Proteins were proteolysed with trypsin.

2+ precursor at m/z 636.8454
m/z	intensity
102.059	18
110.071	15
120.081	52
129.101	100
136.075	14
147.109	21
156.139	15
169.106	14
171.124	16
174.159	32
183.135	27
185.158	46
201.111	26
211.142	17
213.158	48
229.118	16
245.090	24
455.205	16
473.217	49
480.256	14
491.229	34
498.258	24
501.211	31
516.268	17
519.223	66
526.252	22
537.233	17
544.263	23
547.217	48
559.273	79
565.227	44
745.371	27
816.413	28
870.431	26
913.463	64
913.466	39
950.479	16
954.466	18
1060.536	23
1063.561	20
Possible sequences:
* VLFPASVPADEK - 90%
Elemental formula: C59H93N13O18; Monoisotopic mass: 1271.6762 Da; Precursor neutral mass: 1271.676 Da; Stretches of unproven order: V1-L2, S6-V7, P8-K12
Fragment assignments:
102.059	18	?
110.071	15	?
120.081	52	F immonium
129.101	100	y_1-H2O
136.075	14	?
147.109	21	?
156.139	15	?
169.106	14	?
171.124	16	?
174.159	32	?
183.135	27	?
185.158	46	?
201.111	26	?
211.142	17	?
213.158	48	b_2
229.118	16	?
245.090	24	?
455.205	16	?
473.217	49	?
480.256	14	?
491.229	34	?
498.258	24	?
501.211	31	?
516.268	17	?
519.223	66	?
526.252	22	?
537.233	17	?
544.263	23	?
547.217	48	?
559.273	79	y_5
565.227	44	?
745.371	27	y_7
816.413	28	y_8
870.431	26	?
913.463	64	y_9
913.466	39	?
950.479	16	?
954.466	18	?
1060.536	23	y_10
1063.561	20	?